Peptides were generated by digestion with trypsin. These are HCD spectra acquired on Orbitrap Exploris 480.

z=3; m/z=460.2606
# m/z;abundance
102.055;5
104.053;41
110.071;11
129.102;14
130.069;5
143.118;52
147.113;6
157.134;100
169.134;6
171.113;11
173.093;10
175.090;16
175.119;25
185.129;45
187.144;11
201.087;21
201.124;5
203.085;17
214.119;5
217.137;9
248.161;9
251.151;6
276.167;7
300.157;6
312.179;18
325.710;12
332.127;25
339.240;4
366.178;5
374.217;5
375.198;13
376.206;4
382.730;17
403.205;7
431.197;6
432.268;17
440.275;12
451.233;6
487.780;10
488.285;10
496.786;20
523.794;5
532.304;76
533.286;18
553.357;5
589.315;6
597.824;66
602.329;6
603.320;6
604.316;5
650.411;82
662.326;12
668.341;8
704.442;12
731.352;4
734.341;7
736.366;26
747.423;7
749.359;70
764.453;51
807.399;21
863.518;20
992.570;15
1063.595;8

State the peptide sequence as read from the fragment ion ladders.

At charge 3+, a precursor m/z of 460.2606 gives a neutral mass of 1377.760 Da.

y ladder as read from the C-terminus, with water plus a proton (19.018) as the base:
y1 175.119: +156.101 = R
y2 312.179: +137.060 = H
y3 440.275: +128.096 = K
y4 553.357: +113.082 = L/I
y5 650.411: +97.054 = P
y6 764.453: +114.042 = N
y7 863.518: +99.065 = V
y8 992.570: +129.052 = E
y9 1063.595: +71.025 = A
From the end of the y ladder to the whole peptide (MH+): 315.17 = a gap of unknown composition

Combined: [gap 315.17]AEVNPLKHR. These steps give only the mass of each gap. Mass does not tell L from I, so L stands for either.

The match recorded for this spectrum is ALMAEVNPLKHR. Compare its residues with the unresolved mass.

The gap of 315.17 is ALM, calculated 315.162.
Its calculated mass is 1377.755 Da, and the precursor gives 1377.760.

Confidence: 99%
Peaks accounted for: 102.055 -> imm E, 104.053 -> imm M, 110.071 -> imm H, 157.134 -> a_2, 173.093 -> internal AE-28, 175.090 -> internal MA-28, 175.119 -> y_1, 185.129 -> b_2, 201.087 -> internal AE, 203.085 -> internal MA, 214.119 -> internal VN, 300.157 -> internal AEV, 312.179 -> y_2, 325.710 -> y_5(2+), 332.127 -> internal MAE, 339.240 -> internal PLK, 374.217 -> y_6-17(2+), 382.730 -> y_6(2+), 431.197 -> internal MAEV, 432.268 -> y_7(2+), 440.275 -> y_3, 487.780 -> y_8-18(2+), 488.285 -> y_8-18(2+)+i, 496.786 -> y_8(2+), 523.794 -> y_9-17(2+), 532.304 -> y_9(2+), 553.357 -> y_4, 589.315 -> y_10-17(2+), 597.824 -> y_10(2+), 650.411 -> y_5, 747.423 -> y_6-17, 764.453 -> y_6, 863.518 -> y_7, 992.570 -> y_8, 1063.595 -> y_9